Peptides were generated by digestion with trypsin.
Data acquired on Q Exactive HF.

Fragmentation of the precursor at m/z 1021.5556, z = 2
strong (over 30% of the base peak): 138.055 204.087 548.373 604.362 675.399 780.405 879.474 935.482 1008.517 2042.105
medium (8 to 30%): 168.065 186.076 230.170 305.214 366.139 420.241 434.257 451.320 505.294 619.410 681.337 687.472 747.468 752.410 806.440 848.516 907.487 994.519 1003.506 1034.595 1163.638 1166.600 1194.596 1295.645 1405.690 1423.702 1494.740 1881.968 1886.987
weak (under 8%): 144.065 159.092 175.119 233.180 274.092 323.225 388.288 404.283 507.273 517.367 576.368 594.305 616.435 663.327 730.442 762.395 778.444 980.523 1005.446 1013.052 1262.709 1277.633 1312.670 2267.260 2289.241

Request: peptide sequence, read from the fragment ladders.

In neutral form, the 2+ precursor at m/z 1021.5556 has a mass of 2041.097 Da.

y ions, from the C-terminus, starting at water plus a proton (19.018):
y1 451.320: +432.302 = K(+304.21)
y2 548.373: +97.053 = P
y3 619.410: +71.037 = A
y4 747.468: +128.058 = Q
y5 848.516: +101.048 = T
y6 1034.595: +186.079 = W
y7 1163.638: +129.043 = E
y8 1262.709: +99.071 = V
Gap between the last y ion and the whole peptide (MH+): 779.39 = an unresolved gap

The b-ion series, read from the N-terminus, with a start of 1.007 (one proton):
b1 420.241: +419.234 = D with the terminal +304.21
b2 507.273: +87.032 = S
b3 594.305: +87.032 = S
b4 681.337: +87.032 = S
b5 780.405: +99.068 = V
b6 879.474: +99.069 = V
b7 1008.517: +129.043 = E
b8 1194.596: +186.079 = W
b9 1295.645: +101.049 = T
b10 1423.702: +128.057 = Q
b11 1494.740: +71.038 = A
Step from the last b ion to MH+ less water: 529.35 = a gap that may be K(+304.21) + P (this step gives no order)

We match the spectrum to (tmtpro)-DSSSVVEWTQAPK(tmtpro), calculated mass 2041.098 Da.

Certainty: high
Ion assignments:
* 159.09 = imm(W)
* 305.21 = tag ion
* 420.24 = b1+
* 451.32 = y1+
* 507.27 = b2+
* 548.37 = y2+
* 594.31 = b3+
* 619.41 = y3+
* 663.33 = b4-H2O+
* 681.34 = b4+
* 730.44 = y4-NH3+
* 747.47 = y4+
* 752.41 = a5+
* 762.40 = b5-H2O+
* 780.41 = b5+
* 848.52 = y5+
* 879.47 = b6+
* 980.52 = a7+
* 1008.52 = b7+
* 1013.05 = precursor-NH3++
* 1034.60 = y6+
* 1163.64 = y7+
* 1166.60 = a8+
* 1194.60 = b8+
* 1262.71 = y8+
* 1277.63 = b9-H2O+
* 1295.65 = b9+
* 1405.69 = b10-H2O+
* 1423.70 = b10+
* 1494.74 = b11+
* 2042.11 = precursor+